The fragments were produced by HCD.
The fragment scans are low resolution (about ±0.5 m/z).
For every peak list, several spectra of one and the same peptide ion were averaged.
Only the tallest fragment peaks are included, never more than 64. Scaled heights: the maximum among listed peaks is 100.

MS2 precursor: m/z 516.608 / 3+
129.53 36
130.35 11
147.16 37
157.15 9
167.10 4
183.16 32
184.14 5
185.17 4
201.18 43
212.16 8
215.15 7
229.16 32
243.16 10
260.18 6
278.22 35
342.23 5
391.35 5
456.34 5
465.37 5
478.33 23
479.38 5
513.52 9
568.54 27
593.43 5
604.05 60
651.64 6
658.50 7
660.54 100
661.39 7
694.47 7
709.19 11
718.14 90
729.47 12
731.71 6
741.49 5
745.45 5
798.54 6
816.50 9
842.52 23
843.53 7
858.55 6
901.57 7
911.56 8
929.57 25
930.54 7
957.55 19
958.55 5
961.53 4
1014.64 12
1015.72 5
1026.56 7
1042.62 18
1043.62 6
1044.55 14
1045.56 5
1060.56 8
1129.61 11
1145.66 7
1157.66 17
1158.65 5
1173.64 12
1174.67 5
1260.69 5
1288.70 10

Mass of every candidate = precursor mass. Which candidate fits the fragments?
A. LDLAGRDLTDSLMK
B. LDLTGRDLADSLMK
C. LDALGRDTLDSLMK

LDLAGRDLTDSLMK, choice A.

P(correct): 99%
Fragment annotation:
660.54 → y12 2+
718.14 → y13 2+
604.05 → y11 2+
201.18 → a2
147.16 → y1
278.22 → y2
229.16 → b2
568.54 → y10 2+
478.33 → y4
1042.62 → a10
1157.66 → b11
1129.61 → a11
212.16 → b2-NH3
1060.56 → y9-H2O
694.47 → y6
260.18 → y2-H2O
391.35 → y3
593.43 → y5
1158.65 → b11 isotope
479.38 → y4 isotope
741.49 → b7
342.23 → b3